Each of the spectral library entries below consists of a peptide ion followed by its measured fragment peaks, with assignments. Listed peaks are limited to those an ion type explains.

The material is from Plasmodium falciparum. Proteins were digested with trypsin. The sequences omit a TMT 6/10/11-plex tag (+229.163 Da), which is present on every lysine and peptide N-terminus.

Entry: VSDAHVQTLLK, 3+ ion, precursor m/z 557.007
101.071:22 "immonium Q"
110.071:999 "immonium H"
181.108:26 "internal-AH-CO"
187.144:16 "internal-TL-CO"
209.103:90 "internal-AH"
209.139:24 "internal-HV-CO"
212.103:26 "internal-QT-H2O"
215.139:13 "internal-TL"
228.134:29 "internal-VQ"
230.113:28 "internal-QT"
230.170:259 "tag ion"
237.134:21 "internal-HV"
301.243:18 "a1"
308.172:30 "internal-AHV"
311.171:14 "internal-VQT-H2O"
329.181:13 "internal-VQT"
329.238:36 "b1"
370.200:494 "b5++"
376.275:307 "y1"
407.273:19 "y5-H2O++"
416.270:17 "b2"
419.734:83 "b6++"
483.763:84 "b7++"
489.359:260 "y2"
525.282:104 "b8-H2O++"
531.297:388 "b3"
534.287:22 "b8++"
569.860:11 "y8++"
574.340:25 "a4"
602.334:648 "b4"
602.441:150 "y3"
685.478:13 "y4-H2O"
703.490:205 "y4"
711.398:59 "a5"
739.392:152 "b5"
810.466:16 "a6"
813.536:38 "y5-H2O"
814.523:82 "y5-NH3"
831.548:128 "y5"
838.460:29 "b6"
930.616:48 "y6"
P(correct): 0.99